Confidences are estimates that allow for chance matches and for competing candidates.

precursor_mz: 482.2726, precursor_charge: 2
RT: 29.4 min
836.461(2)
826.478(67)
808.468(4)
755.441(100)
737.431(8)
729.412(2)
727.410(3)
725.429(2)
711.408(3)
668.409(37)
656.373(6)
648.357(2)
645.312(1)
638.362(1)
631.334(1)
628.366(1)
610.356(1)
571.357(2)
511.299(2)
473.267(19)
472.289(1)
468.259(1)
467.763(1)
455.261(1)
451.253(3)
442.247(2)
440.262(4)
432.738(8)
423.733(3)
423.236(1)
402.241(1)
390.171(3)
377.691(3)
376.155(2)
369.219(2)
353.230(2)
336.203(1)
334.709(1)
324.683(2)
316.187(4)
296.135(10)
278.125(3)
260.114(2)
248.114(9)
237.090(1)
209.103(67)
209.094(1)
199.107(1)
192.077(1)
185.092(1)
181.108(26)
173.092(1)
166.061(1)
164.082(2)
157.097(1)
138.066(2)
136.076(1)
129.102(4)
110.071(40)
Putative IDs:
1) HASTLKGLH (near certain)
PTMs: none
Chemical formula: C42H70N14O12
Theoretical neutral mass: 962.5298 Da
Precursor error: +0.9 ppm
Bond coverage: 5 of 8
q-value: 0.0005
Protein: Coiled-coil domain-containing protein 92 (CCDC92, Q53HC0)
Neutral mass: 962.531 Da
Order not fixed by the main ion series: T4-K6, G7-L8
Peak annotations: 668.409: y6, 334.709: y6 2+, 755.441: y7, 826.478: y8, 209.103: b2, 296.135: b3, 638.362: b6, 808.468: b8, 138.066: y1-H2O, 737.431: y7-H2O, 369.219: y7-H2O 2+, 278.125: b3-H2O, 181.108: a2, 473.267: p-H2O 2+, 110.071: imm(H)

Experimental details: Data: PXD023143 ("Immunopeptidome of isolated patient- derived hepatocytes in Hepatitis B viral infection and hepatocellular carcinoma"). Organism: Homo sapiens. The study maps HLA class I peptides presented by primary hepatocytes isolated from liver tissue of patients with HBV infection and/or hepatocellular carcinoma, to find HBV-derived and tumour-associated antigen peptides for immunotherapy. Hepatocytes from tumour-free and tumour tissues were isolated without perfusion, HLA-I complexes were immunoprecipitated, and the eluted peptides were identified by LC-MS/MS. Sample conditions: extract: HLA-I bound peptides (immunoprecipitation). The peptides were not produced by a protease digestion step. MS/MS on Orbitrap Fusion Lumos, fragmentation by HCD.